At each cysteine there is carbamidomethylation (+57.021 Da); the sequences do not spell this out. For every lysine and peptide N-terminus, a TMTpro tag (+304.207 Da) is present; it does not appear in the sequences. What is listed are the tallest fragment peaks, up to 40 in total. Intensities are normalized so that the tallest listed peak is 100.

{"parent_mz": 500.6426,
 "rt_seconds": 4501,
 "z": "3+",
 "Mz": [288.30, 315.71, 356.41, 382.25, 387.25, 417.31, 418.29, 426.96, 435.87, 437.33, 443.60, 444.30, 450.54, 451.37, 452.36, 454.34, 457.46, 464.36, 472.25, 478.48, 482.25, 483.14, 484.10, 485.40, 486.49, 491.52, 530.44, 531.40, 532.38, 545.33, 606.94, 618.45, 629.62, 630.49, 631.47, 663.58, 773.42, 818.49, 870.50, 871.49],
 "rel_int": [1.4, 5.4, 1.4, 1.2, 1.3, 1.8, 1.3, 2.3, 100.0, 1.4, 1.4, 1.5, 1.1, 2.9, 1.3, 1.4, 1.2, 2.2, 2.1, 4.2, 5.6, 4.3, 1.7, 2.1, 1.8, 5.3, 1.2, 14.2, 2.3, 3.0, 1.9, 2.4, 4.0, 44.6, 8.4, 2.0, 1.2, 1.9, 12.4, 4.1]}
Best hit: LLVPDIQEIR - 99%
Monoisotopic mass: 1498.9044 Da; From protein: Kinesin-like protein KIF1A (KIF1A, Q12756); Taxon: Homo sapiens; Order taken from the database: L1-L2, D5-I6, Q7-I9
Peak identities: 545.33 y4 | 773.42 y6 +DI | 870.50 y7 +P | 435.87 y7²⁺ | 485.40 y8²⁺ +V | 531.40 b2 +LL | 630.49 b3 +V | 478.48 b6²⁺ +PDI | 663.58 b9²⁺ +QEI | 426.96 y7-H2O²⁺ | 532.38 b2 M+1 | 631.47 b3 M+1 | 871.49 y7 M+1

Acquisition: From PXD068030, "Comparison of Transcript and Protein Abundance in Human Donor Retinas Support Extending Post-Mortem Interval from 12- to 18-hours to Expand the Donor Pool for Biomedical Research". The sample is from Homo sapiens. Sample details: material: retina (macular punch inferior to fovea); mixed in multiplex: post-mortem interval 12 h and 18 h, 7 donors; fraction: high pH fraction 27% acetonitrile. Digestion of the proteins employed trypsin. Recorded with CID fragmentation (instrument: Orbitrap Eclipse). The fragment scans are low resolution (about ±0.5 m/z).